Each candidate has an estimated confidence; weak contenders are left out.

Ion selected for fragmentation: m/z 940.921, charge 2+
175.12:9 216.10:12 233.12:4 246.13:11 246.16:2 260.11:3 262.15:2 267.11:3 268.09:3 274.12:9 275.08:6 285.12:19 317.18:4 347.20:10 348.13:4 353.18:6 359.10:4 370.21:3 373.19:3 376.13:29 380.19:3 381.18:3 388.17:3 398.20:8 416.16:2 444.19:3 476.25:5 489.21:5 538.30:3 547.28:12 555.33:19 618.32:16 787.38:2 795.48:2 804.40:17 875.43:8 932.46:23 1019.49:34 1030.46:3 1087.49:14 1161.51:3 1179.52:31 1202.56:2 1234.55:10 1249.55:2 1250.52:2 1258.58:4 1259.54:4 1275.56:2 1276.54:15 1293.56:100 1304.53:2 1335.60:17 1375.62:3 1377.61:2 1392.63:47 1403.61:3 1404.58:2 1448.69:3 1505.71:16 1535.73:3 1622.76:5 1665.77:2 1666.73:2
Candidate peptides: {"TNC[Carbamidomethyl]LVNC[Carbamidomethyl]SGAWAAETAR": "99%"}
Modifications: carbamidomethylation on C3 and carbamidomethylation on C7
Calculated monoisotopic mass: 1879.8305 Da
Share of listed intensity explained: 72%
Backbone bonds with an ion: 15 of 16
Assignments:
  175.12 y1
  216.10 b2
  246.13 internal C[Carbamidomethyl]L-CO
  246.16 y2
  274.12 internal C[Carbamidomethyl]L
  275.08 internal NC[Carbamidomethyl]
  347.20 y3
  348.13 a3
  359.10 b3-NH3
  373.19 internal C[Carbamidomethyl]LV
  376.13 b3
  388.17 internal NC[Carbamidomethyl]L
  476.25 y4
  489.21 b4
  547.28 y5
  618.32 y6
  787.38 y7-NH3
  804.40 y7
  875.43 y8
  932.46 y9
  1019.49 y10
  1161.51 y11-H2O
  1179.52 y11
  1275.56 y12-H2O
  1276.54 y12-NH3
  1293.56 y12
  1392.63 y13
  1505.71 y14

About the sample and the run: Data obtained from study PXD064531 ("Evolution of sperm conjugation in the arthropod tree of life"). Recorded for this sample: organism: Cuerna striata; material: spermatostyles (pooled from several males); extract: SDS-PAGE gel slice, in-gel tryptic digest; fraction: gel slice 2. Proteins were proteolysed with trypsin. Spectra were acquired on Orbitrap Fusion Lumos.